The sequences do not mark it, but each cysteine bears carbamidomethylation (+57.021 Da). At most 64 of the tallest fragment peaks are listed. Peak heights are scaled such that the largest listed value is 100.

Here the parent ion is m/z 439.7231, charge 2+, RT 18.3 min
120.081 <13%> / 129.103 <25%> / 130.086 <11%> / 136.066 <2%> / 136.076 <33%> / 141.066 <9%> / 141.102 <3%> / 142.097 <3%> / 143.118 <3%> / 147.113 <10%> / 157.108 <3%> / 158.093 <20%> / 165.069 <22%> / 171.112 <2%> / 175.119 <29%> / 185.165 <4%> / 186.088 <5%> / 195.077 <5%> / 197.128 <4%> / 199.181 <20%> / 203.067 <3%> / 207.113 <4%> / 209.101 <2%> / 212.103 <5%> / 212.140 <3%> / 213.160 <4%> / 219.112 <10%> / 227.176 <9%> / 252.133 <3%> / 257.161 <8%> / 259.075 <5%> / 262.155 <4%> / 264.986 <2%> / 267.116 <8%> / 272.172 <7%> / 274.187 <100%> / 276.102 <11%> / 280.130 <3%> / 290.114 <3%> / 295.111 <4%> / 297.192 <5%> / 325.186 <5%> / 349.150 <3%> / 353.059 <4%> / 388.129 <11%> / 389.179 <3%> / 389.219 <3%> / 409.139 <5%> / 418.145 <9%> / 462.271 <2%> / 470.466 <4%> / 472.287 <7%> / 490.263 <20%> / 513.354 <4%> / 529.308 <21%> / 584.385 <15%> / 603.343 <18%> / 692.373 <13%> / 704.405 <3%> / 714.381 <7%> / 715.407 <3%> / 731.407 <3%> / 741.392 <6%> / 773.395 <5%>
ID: M(ox)QITDVR, probability 0.99
Modified residues: oxidation on M1 | Chemical formula: C35H63N11O13S | Precursor mass error: -1.3 ppm | Matched intensity: 39% | Backbone bonds with an ion: 6 of 6 | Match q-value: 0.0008 | Neutral mass: 877.432 Da | Stretches of unproven order: none
Peak identities:
mz,ion
157.108,y(1)-18
158.093,y(1)-17
175.119,y(1)
212.103,b(2)-64
257.161,y(2)-17
259.075,b(2)-17
274.187,y(2)
276.102,b(2)
325.186,b(3)-64
389.219,y(3)
490.263,y(4)
603.343,y(5)
714.381,y(6)-17
731.407,y(6)

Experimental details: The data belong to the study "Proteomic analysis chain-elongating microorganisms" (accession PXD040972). Recorded for this sample: organism: Clostridium kluyveri-dominated enrichment culture; material: cell pellet; medium: mineral medium. Digestion protease: trypsin. The fragmentation method was HCD, and the measurements were made on Q Exactive.